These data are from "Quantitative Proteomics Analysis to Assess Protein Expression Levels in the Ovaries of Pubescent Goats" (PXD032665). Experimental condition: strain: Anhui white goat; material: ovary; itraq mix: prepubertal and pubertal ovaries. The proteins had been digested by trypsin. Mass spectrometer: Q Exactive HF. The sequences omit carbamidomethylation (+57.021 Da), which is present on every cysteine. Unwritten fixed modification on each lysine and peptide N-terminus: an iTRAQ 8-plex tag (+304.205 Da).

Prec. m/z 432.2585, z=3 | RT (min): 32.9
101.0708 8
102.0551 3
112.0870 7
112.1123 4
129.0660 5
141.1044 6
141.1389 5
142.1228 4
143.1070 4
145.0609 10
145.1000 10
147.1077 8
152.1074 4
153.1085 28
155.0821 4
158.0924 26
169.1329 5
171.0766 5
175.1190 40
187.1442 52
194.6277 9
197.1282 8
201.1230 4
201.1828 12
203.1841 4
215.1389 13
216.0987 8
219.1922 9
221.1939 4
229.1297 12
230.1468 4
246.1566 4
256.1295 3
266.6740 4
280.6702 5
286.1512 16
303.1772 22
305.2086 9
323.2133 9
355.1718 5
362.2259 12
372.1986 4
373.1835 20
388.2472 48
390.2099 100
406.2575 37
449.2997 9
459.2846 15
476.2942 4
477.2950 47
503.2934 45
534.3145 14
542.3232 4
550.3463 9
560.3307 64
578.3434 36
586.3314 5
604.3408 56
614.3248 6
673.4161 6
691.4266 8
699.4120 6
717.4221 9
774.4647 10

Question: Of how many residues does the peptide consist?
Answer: It has 10 residues.

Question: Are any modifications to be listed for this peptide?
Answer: No reportable modification.

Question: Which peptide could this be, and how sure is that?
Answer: TATLTISGAR
Probability correct: 0.99

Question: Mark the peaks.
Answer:
- GA-28 internal, 101.0708
- imm. R-17, 112.0870
- GA internal, 129.0660
- SG internal, 145.0609
- y1-17, 158.0924
- y1, 175.1190
- TL-28 internal, 187.1442
- TL-18 internal, 197.1282
- IS internal, 201.1230
- TL internal, 215.1389
- SGA internal, 216.0987
- y2-17, 229.1297
- y2, 246.1566
- y3-17, 286.1512
- y3, 303.1772
- y4-18, 372.1986
- y4-17, 373.1835
- y4, 390.2099
- b1, 406.2575
- a2, 449.2997
- b2-18, 459.2846
- b2, 477.2950
- y5, 503.2934
- a3, 550.3463
- b3-18, 560.3307
- b3, 578.3434
- y6-18, 586.3314
- y6, 604.3408
- b4-18, 673.4161
- b4, 691.4266
- y7-18, 699.4120
- y7, 717.4221
- b5-18, 774.4647

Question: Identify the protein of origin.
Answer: Immunoglobulin V-set domain-containing protein (A0A8C2RJW1), residues 95 to 104 (other genes whose proteins hold it: 4).

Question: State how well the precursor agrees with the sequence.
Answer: The error is -1.7 ppm relative to the theoretical m/z of 432.2592.